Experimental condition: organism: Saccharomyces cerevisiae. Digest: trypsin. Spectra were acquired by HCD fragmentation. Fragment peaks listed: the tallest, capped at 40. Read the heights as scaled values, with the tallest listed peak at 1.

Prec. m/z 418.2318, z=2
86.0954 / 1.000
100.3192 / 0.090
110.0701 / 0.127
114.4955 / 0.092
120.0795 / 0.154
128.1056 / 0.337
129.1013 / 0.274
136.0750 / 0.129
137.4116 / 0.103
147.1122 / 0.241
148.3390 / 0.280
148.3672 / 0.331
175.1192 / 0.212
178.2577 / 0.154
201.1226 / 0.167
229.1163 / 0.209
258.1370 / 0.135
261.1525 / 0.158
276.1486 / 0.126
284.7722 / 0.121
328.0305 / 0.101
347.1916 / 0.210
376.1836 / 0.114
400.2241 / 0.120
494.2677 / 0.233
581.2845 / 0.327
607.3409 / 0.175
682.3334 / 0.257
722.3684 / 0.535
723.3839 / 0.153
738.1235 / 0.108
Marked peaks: y1+ = 147.11; y3+ = 347.19; y5+ = 607.34; y6+ = 722.37; b2+ = 229.12; y1-H2O+ = 129.10; a2+ = 201.12; int(DLF) = 376.18; Imm-L/I = 86.10; Imm-F = 120.08
Interpretation: IDLFAEK (very strong)
PTMs: none | Chemical formula: C39H62N8O12 | Monoisotopic mass: 834.4487 Da | Precursor error: +0.4 ppm | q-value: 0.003 | Observed mass: 834.449 Da